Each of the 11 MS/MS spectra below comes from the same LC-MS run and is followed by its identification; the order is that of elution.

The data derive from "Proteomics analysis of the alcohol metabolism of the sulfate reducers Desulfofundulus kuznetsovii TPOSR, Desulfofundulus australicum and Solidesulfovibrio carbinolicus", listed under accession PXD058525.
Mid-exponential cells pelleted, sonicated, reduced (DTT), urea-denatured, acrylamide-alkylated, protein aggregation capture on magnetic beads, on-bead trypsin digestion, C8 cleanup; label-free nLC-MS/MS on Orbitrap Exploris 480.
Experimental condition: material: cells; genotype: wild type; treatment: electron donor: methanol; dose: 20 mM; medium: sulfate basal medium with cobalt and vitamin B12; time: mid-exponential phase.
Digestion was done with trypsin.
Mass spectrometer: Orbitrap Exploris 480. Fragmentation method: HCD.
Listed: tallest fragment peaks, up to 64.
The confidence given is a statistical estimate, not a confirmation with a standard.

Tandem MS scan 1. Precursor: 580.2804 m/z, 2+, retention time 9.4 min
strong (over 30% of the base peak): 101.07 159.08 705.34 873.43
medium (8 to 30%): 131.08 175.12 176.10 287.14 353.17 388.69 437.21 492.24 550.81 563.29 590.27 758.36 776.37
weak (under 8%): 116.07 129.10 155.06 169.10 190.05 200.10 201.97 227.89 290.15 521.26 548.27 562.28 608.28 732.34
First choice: SAQPAPSGPNHP
Confidence in the match: 0.99
Error: +3.8 ppm | Share of listed intensity explained: 80% | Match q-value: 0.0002
Ions assigned: imm(Q) = 101.07, y1 = 116.07, a2 = 131.08, b2 = 159.08, int(PA) = 169.10, int(AQ) = 200.10, b3 = 287.14, y7^2+ = 353.17, y8^2+ = 388.69, y9^2+ = 437.21, y10-H2O^2+ = 492.24, y5 = 521.26, y6-H2O = 590.27, y6 = 608.28, y7 = 705.34, y8-H2O = 758.36, y8 = 776.37, y9 = 873.43

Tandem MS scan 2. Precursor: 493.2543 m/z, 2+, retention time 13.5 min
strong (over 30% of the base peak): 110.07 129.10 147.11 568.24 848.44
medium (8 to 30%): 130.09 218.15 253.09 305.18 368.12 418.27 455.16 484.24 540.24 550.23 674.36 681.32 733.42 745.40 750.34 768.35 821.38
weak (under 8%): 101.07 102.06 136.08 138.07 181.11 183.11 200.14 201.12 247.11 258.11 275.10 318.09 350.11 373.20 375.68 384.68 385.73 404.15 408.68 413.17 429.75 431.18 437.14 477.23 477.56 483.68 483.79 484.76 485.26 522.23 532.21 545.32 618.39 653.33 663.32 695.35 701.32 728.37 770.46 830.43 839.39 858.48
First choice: HDDSLLSAK
Confidence in the match: 0.99
Error: +6.5 ppm | Share of listed intensity explained: 79% | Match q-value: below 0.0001
Ions assigned: imm(H) = 110.07, y1-H2O = 129.10, y1-NH3 = 130.09, y1 = 147.11, y2-H2O = 200.14, y2-NH3 = 201.12, y2 = 218.15, b2 = 253.09, y3 = 305.18, int(DDS) = 318.09, b3-H2O = 350.11, b3 = 368.12, b7-H2O^2+ = 375.68, b7^2+ = 384.68, y4 = 418.27, int(DDSL) = 431.18, b4-H2O = 437.14, b4 = 455.16, prec-H2O^2+ = 484.24, a5 = 540.24, b5-H2O = 550.23, b5 = 568.24, y6 = 618.39, a6 = 653.33, b6-H2O = 663.32, b6 = 681.32, y7 = 733.42, b7-H2O = 750.34, b7 = 768.35, b8-H2O = 821.38, y8-H2O = 830.43, b8 = 839.39, y8 = 848.44

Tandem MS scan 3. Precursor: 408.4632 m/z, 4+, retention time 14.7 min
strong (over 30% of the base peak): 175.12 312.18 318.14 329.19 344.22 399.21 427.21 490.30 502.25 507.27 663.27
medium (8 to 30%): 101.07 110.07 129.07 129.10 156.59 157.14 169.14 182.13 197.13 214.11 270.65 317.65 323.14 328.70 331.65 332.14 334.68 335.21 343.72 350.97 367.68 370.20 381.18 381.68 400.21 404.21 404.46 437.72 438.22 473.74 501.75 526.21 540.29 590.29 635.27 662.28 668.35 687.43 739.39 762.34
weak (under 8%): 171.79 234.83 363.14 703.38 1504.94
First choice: QGGHYHVLAGAIDHR
Confidence in the match: 0.90
Error: +6.9 ppm | Share of listed intensity explained: 55% | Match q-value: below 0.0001
Ions assigned: a1 = 101.07, imm(H) = 110.07, int(AG) = 129.07, y2^2+ = 156.59, y1 = 175.12, y3^2+ = 214.11, y4^2+ = 270.65, y2 = 312.18, b6-H2O^2+ = 331.65, b6-NH3^2+ = 332.14, y6^2+ = 334.68, b4-NH3 = 363.14, y7^2+ = 370.20, b7-H2O^2+ = 381.18, b7-NH3^2+ = 381.68, prec-NH3^4+ = 404.21, prec-NH3^4+ M+1 = 404.46, y3 = 427.21, b8-H2O^2+ = 437.72, b8-NH3^2+ = 438.22, b9-NH3^2+ = 473.74, b10-H2O^2+ = 501.75, b10-NH3^2+ = 502.25, b5-NH3 = 526.21, y4 = 540.29, b6-H2O = 662.28, b6-NH3 = 663.27, y6 = 668.35, y7 = 739.39, b7-NH3 = 762.34

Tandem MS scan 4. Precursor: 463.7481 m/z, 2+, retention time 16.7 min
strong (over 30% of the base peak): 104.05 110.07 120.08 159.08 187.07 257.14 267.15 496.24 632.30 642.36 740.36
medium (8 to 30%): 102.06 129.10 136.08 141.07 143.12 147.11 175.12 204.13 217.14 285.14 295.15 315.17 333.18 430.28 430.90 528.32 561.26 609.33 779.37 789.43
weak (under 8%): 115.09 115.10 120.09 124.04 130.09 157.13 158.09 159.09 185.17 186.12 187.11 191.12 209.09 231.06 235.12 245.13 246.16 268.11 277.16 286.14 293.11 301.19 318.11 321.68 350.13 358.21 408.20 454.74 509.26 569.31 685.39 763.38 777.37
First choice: HFPDAALR
Confidence in the match: 0.90
Error: +5.0 ppm | Share of listed intensity explained: 30% | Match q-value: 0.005
Ions assigned: imm(H) = 110.07, imm(F) = 120.08, y1-NH3 = 158.09, y1 = 175.12, a2 = 257.14, b2 = 285.14, y6^2+ = 321.68, y4 = 430.28, prec-H2O^2+ = 454.74, y6 = 642.36, y7 = 789.43
Probable co-eluting peptide: GEVIAVGPGK (2+), giving y1 = 147.11, b2 = 187.07, y2 = 204.13, b3 = 286.14, y3 = 301.19, y4 = 358.21, y6 = 528.32

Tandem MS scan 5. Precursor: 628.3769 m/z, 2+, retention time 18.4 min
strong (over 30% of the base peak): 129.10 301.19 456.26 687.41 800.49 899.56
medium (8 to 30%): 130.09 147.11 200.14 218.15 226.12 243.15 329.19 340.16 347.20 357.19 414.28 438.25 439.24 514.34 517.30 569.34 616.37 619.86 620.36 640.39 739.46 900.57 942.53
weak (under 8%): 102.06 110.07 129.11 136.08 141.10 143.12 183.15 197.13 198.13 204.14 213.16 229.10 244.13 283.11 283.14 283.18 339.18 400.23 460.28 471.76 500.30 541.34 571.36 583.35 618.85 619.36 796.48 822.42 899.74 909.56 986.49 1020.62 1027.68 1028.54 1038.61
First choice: GGNKVLAVGLEAK
Confidence in the match: 0.99
Error: +7.7 ppm | Share of listed intensity explained: 67% | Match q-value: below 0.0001
Ions assigned: imm(E) = 102.06, y1-H2O = 129.10, y1-NH3 = 130.09, y1 = 147.11, y2-H2O = 200.14, int(VL) = 213.16, y2 = 218.15, b3 = 229.10, int(NK) = 243.15, y3-H2O = 329.19, b4-H2O = 339.18, b4-NH3 = 340.16, y3 = 347.20, b4 = 357.19, b5-H2O = 438.25, b5-NH3 = 439.24, b5 = 456.26, y4 = 460.28, y10^2+ = 514.34, y5 = 517.30, b6 = 569.34, y11^2+ = 571.36, y6 = 616.37, prec-H2O^2+ = 619.36, prec-NH3^2+ = 619.86, b7 = 640.39, y7 = 687.41, b8 = 739.46, b9 = 796.48, y8 = 800.49, y9 = 899.56, b10 = 909.56, y10 = 1027.68, b11 = 1038.61

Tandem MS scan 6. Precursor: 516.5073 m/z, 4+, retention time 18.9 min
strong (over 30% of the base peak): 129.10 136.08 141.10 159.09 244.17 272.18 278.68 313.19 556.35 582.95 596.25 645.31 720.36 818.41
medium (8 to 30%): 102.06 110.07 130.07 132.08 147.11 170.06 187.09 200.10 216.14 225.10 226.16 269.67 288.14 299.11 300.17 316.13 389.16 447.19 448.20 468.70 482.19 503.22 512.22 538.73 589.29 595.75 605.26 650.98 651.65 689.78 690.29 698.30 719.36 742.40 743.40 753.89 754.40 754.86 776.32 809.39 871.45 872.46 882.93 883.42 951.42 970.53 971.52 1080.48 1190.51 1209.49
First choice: IWEEGGHFHVEADPSKPK
Confidence in the match: 0.90
Error: +4.5 ppm | Share of listed intensity explained: 43% | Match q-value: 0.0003
Ions assigned: imm(E) = 102.06, imm(H) = 110.07, y1-H2O = 129.10, y1 = 147.11, imm(W) = 159.09, y2-H2O = 226.16, y2 = 244.17, y5-H2O^2+ = 269.67, a2 = 272.18, y5^2+ = 278.68, b2 = 300.17, int(PSK) = 313.19, b13^3+ = 503.22, y5 = 556.35, y15-NH3^2+ = 809.39, y8 = 871.45, y8 M+1 = 872.46, y9 = 970.53

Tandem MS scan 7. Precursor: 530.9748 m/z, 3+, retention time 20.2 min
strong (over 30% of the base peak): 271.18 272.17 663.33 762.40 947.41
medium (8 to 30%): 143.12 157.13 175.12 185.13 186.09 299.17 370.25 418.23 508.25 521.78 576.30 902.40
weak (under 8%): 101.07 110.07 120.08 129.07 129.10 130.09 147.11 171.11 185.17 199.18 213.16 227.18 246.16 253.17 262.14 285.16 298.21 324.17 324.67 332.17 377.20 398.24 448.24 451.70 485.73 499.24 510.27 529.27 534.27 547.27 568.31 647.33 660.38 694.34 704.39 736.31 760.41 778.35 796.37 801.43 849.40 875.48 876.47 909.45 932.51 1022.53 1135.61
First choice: ALILLHEAQSKDPR
Confidence in the match: 0.90
Error: +8.6 ppm | Share of listed intensity explained: 15% | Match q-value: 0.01
Ions assigned: imm(Q) = 101.07, imm(H) = 110.07, a2 = 157.13, y1 = 175.12, b2 = 185.13, y2 = 272.17, b3 = 298.21, y9^2+ = 534.27, b12^2+ = 660.38, y7 = 801.43
Probable co-eluting peptide: GAGIVSQAMAR (2+), giving b2 = 129.07, b3 = 186.09, y2 = 246.16, b4 = 299.17, y3 = 377.20, b5 = 398.24, y4 = 448.24, y5 = 576.30, y6 = 663.33, y7 = 762.40, y9 = 932.51

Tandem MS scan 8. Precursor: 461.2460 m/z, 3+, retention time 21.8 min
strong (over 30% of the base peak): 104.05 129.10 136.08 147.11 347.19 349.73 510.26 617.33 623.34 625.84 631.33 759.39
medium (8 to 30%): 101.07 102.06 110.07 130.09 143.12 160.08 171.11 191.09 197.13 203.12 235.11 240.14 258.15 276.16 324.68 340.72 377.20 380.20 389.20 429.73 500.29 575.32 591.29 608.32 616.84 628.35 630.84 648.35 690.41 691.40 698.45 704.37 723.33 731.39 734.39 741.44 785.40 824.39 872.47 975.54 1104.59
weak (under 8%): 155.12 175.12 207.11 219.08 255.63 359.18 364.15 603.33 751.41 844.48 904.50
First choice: MTRLEQIYAEK
Confidence in the match: 0.99
Error: +6.5 ppm | Share of listed intensity explained: 65% | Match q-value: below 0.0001
Ions assigned: imm(Q) = 101.07, imm(E) = 102.06, imm(M) = 104.05, y1-H2O = 129.10, y1-NH3 = 130.09, imm(Y) = 136.08, y1 = 147.11, int(YA-CO) = 207.11, int(YA) = 235.11, y4^2+ = 255.63, y2-H2O = 258.15, y2 = 276.16, y3 = 347.19, int(YAE) = 364.15, b6^2+ = 380.20, b3 = 389.20, y4 = 510.26, y9^2+ = 575.32, a5 = 603.33, y10-H2O^2+ = 616.84, y10-NH3^2+ = 617.33, y5 = 623.34, y10^2+ = 625.84, b5 = 631.33, a6 = 731.39, y6 = 751.41, b6 = 759.39, a7 = 844.48, b7 = 872.47

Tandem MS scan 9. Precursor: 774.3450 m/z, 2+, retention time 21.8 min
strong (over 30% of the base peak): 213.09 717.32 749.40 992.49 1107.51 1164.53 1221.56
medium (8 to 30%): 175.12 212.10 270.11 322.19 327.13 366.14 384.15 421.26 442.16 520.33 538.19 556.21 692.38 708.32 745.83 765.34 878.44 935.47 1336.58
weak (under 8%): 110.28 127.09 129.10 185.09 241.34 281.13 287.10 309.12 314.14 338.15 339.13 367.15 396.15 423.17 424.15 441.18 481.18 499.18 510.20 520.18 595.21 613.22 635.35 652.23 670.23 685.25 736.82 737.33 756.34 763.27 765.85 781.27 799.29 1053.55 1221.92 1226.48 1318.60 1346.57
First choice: GGPDGGDGGEGGDVVFR
Confidence in the match: 0.99
Error: +6.9 ppm | Share of listed intensity explained: 90% | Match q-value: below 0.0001
Ions assigned: y1 = 175.12, int(PD-CO) = 185.09, b3 = 212.10, int(PD) = 213.09, int(GPD) = 270.11, int(GGDG) = 287.10, b4-H2O = 309.12, y2 = 322.19, b4 = 327.13, b5-H2O = 366.14, b5 = 384.15, y3 = 421.26, b6-H2O = 423.17, b6 = 441.18, int(PDGGD) = 442.16, int(PDGGDG) = 499.18, y4 = 520.33, b7-H2O = 538.19, b7 = 556.21, b8-H2O = 595.21, b8 = 613.22, y5 = 635.35, b9-H2O = 652.23, y6 = 692.38, y15-H2O^2+ = 708.32, y15^2+ = 717.32, y16-H2O^2+ = 736.82, y16-NH3^2+ = 737.33, y16^2+ = 745.83, y7 = 749.40, prec-H2O^2+ = 765.34, b10-H2O = 781.27, b10 = 799.29, y8 = 878.44, y9 = 935.47, y10 = 992.49, y11 = 1107.51, y12 = 1164.53, y13 = 1221.56, y14 = 1336.58

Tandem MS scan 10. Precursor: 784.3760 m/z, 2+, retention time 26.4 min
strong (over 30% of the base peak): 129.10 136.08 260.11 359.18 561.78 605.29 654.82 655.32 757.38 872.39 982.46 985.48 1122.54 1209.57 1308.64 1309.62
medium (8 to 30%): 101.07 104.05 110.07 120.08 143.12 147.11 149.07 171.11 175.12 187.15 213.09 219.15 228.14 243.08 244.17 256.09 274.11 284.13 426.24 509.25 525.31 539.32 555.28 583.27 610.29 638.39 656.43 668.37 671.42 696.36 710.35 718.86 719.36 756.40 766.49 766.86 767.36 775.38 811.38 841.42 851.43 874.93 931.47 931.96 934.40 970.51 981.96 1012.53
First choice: MQVSHLDFTGYGGR
Confidence in the match: 0.99
Error: +8.0 ppm | Share of listed intensity explained: 59% | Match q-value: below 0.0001
Ions assigned: imm(Q) = 101.07, imm(M) = 104.05, imm(H) = 110.07, imm(F) = 120.08, imm(Y) = 136.08, y1 = 175.12, int(QV) = 228.14, b2-NH3 = 243.08, b2 = 260.11, b3 = 359.18, y5 = 509.25, a5 = 555.28, y10^2+ = 561.78, b5 = 583.27, y11^2+ = 605.29, y6 = 610.29, y12^2+ = 654.82, y12^2+ M+1 = 655.32, b6 = 696.36, y13-NH3^2+ = 710.35, y13^2+ = 718.86, y13^2+ M+1 = 719.36, y7 = 757.38, prec-H2O^2+ = 775.38, b7 = 811.38, y8 = 872.39, y9 = 985.48, y10 = 1122.54, y11 = 1209.57, y12 = 1308.64

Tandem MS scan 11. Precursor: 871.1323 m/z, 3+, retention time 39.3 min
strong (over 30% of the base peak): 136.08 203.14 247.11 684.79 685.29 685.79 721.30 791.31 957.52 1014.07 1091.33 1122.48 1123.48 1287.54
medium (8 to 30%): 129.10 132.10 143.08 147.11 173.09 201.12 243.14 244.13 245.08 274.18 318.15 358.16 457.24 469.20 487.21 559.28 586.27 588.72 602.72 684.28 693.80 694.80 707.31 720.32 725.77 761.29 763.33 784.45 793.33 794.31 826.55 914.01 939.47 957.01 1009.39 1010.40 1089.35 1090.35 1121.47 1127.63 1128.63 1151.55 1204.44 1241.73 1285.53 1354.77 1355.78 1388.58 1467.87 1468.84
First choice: EDLEVLSGSDVINLDDAPKEIVLK
Confidence in the match: 0.90
Error: +4.2 ppm | Share of listed intensity explained: 15% | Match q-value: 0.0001
Ions assigned: y1-H2O = 129.10, y1 = 147.11, b2 = 245.08, b3 = 358.16, b4-H2O = 469.20, b4 = 487.21, b5 = 586.27, y7 = 826.55, y18^2+ = 957.01, y10 = 1127.63, y12 = 1354.77, y12 M+1 = 1355.78, y13 = 1467.87